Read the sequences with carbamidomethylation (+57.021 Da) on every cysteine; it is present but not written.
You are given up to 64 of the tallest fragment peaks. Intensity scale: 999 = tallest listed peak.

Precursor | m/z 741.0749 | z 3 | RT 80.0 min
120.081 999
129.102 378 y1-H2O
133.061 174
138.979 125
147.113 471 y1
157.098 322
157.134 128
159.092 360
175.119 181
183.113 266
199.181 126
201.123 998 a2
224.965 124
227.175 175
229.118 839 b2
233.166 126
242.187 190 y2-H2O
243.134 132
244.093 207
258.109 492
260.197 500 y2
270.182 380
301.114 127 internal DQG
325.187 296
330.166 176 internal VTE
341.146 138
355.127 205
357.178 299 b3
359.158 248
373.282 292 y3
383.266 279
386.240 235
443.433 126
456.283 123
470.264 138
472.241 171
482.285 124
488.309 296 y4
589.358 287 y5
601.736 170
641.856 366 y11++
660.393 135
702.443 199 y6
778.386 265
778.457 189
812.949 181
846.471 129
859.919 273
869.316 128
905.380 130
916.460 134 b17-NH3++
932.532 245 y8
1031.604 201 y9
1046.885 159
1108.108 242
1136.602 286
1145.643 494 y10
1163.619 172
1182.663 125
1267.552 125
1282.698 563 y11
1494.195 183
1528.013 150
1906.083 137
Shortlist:
1. IDQGAIDLLHNVTELTDLLK | very strong, 99%
Modifications: none; Intensity explained: 42%; From protein: Guanylate-binding protein 5 (GBP5, Q96PP8); Residues: 134-153; Organism: Homo sapiens; Neutral mass: 2220.203 Da; Order not shown by the fragments: I1-D2, G4-L9, T13-E14

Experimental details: organism=Homo sapiens. Conditions of this sample: clinical group: histologically normal; time: adult; material: CD4+ T cells; extract: basic reversed-phase peptide fractionation; method: basic reversed-phase fractionation, LTQ Orbitrap Elite; fraction: 02. Digestion of the proteins employed trypsin. The experiment used HCD for fragmentation.